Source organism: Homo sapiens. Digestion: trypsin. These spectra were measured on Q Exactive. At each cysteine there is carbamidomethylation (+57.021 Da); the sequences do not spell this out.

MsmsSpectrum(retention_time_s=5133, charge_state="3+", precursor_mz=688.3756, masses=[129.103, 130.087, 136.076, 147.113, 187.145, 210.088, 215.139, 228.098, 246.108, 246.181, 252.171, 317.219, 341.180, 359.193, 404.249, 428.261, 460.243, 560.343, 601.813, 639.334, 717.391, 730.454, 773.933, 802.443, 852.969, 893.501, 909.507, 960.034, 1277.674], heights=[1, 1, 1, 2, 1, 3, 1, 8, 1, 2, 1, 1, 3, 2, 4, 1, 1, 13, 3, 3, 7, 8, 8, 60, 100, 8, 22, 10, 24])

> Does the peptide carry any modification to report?
Modified: yes (carbamylation on the N-terminus).

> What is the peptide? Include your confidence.
(+43.01)-TTLTGLRPGTEYGIGVSAVK (confidence 0.85)

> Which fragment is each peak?
- y17++, 852.969
- y16++, 802.443
- y13, 1277.674
- y18++, 909.507
- y6, 560.343
- y19++, 960.034
- y15++, 773.933
- y8, 730.454
- y9, 893.501
- b2-H2O, 228.098
- y14++, 717.391
- y4, 404.249
- b3-H2O, 341.180
- y13++, 639.334
- b3, 359.193
- y2, 246.181
- y1, 147.113
- b2, 246.108
- b4, 460.243
- internal TGLR, 428.261
- y3, 317.219
- y1-NH3, 130.087
- internal TL-CO, 187.145
- internal TL, 215.139
- imm Y, 136.076
- y1-H2O, 129.103